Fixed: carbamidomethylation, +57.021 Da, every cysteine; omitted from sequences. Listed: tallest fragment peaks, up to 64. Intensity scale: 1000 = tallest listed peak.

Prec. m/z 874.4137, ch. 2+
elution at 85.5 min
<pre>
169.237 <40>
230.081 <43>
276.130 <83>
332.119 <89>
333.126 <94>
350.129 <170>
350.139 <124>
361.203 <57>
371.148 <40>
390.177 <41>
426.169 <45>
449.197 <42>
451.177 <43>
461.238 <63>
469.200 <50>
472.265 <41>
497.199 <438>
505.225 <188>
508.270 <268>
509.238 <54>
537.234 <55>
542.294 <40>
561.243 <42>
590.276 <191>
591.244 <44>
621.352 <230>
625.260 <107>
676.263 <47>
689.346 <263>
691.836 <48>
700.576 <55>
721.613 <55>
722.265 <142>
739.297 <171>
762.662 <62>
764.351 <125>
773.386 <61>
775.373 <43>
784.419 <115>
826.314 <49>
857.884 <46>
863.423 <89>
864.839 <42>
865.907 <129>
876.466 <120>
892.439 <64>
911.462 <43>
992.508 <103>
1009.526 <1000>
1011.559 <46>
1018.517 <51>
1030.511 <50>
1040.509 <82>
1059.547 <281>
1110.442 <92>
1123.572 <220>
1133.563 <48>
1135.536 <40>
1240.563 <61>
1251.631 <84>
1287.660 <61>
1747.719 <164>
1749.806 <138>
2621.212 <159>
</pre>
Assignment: DSFFQNPQYIFDVK
Confidence: 99%
Alternative assignments: none close
Modifications: none
Monoisotopic mass: 1746.8253 Da
Mass error: -7.1 ppm
Explained intensity: 52%
Cleavages seen: 9 of 13
Protein: Calpain-5 (CAPN5, F1MQD1)
Protein positions: 382-395
Species: Bos taurus
Order not fixed by the main ion series: D1-S2, P7-Q8, D12-K14
Labelled peaks: {"y3": 361.203, "y4": 508.270, "y5": 621.352, "y6": 784.419, "y8": 1009.526, "y9": 1123.572, "y10": 1251.631, "y12^2+": 773.386, "b3": 350.139, "b4": 497.199, "b5": 625.260, "b6": 739.297, "b10": 1240.563, "y8-NH3": 992.508, "b3-H2O": 332.119, "b6-NH3": 722.265, "b9-NH3": 1110.442, "parent-NH3^2+": 865.907, "int(FQ)": 276.130, "int(FQN)": 390.177, "int(PQYIFD)": 764.351}
Likely also present: ALFEEVPELLTETEK [z=2] - b4 461.238, b5 590.276, b6 689.346, y9 1059.547, y11 1287.660

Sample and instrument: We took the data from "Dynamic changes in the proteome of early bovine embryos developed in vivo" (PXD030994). The biological source of the sample is Bos taurus. Conditions of this sample: strain: Holstein (donor dams); material: pooled embryos; setting: developed in vivo; time: blastocyst. Proteolysis: trypsin. Source instrument: timsTOF Pro.